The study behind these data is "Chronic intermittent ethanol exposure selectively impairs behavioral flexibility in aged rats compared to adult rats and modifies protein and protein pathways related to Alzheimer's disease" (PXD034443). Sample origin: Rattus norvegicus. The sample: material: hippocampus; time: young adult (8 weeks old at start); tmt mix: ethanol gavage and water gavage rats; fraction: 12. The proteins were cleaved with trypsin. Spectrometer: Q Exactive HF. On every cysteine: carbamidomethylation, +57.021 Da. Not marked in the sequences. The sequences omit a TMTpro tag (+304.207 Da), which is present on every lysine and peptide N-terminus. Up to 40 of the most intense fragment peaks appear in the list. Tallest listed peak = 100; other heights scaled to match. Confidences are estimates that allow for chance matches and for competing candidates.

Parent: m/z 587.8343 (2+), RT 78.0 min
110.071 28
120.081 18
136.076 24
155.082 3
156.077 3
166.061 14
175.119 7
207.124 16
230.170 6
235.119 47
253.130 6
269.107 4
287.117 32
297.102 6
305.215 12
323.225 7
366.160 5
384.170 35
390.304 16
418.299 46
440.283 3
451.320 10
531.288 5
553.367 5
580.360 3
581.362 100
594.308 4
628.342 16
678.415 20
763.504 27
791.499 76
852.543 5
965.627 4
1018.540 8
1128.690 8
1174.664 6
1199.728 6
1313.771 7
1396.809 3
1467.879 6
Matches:
- IYPLPHM, probability 0.95
Calculated monoisotopic mass: 1173.6541 Da
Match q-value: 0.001
Precursor neutral mass: 1173.654 Da
Termini: one end was not made by the enzyme
Residues whose order the peaks leave open: H6-M7
Fragment annotation:
110.071 28 "H immonium"
120.081 18 "n/a"
136.076 24 "Y immonium"
155.082 3 "n/a"
156.077 3 "n/a"
166.061 14 "n/a"
175.119 7 "n/a"
207.124 16 "int. PH-CO"
230.170 6 "n/a"
235.119 47 "int. PH"
253.130 6 "n/a"
269.107 4 "y2-H2O"
287.117 32 "y2"
297.102 6 "n/a"
305.215 12 "whole tag"
323.225 7 "n/a"
366.160 5 "y3-H2O"
384.170 35 "y3"
390.304 16 "a1"
418.299 46 "b1"
440.283 3 "n/a"
451.320 10 "n/a"
531.288 5 "n/a"
553.367 5 "a2"
580.360 3 "n/a"
581.362 100 "b2"
594.308 4 "y5"
628.342 16 "n/a"
678.415 20 "b3"
763.504 27 "a4"
791.499 76 "b4"
852.543 5 "n/a"
965.627 4 "n/a"
1018.540 8 "n/a"
1128.690 8 "n/a"
1174.664 6 "parent"
1199.728 6 "n/a"
1313.771 7 "n/a"
1396.809 3 "n/a"
1467.879 6 "n/a"